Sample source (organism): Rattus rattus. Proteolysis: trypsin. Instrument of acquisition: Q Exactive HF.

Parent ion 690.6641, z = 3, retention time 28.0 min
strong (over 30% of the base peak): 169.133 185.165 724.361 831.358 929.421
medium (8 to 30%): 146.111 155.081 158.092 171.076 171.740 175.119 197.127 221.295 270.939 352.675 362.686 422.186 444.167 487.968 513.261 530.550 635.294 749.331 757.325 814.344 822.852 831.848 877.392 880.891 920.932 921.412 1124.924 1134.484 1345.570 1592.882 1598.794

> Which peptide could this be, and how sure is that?
VLPVC[Carbamidomethyl]RPNPC[Carbamidomethyl]QNGGVC[Carbamidomethyl]SR
Estimated confidence: confident, 99%

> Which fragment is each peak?
158.09 y1-NH3, 169.13 internal-PV-CO, 175.12 y1, 185.17 a2, 197.13 internal-PV, 422.19 y3, 513.26 internal-PVC[Carbamidomethyl]R, 635.29 y6, 724.36 internal-PVC[Carbamidomethyl]RPN, 749.33 y7, 822.85 y14-NH3²⁺, 831.36 y14²⁺, 877.39 y8, 880.89 y15²⁺, 929.42 y16²⁺, 1134.48 y10, 1345.57 y12

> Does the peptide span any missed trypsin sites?
No, none.

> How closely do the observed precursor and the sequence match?
The theoretical m/z is 690.6645, which gives an error of -0.6 ppm.

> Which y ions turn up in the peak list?
y1, y3, y6, y7, y8, y10, y12, y14, y15 and y16.

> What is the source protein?
Factor VII-activating protease (Habp2, Q6L711, Rattus norvegicus), residues 148 to 165.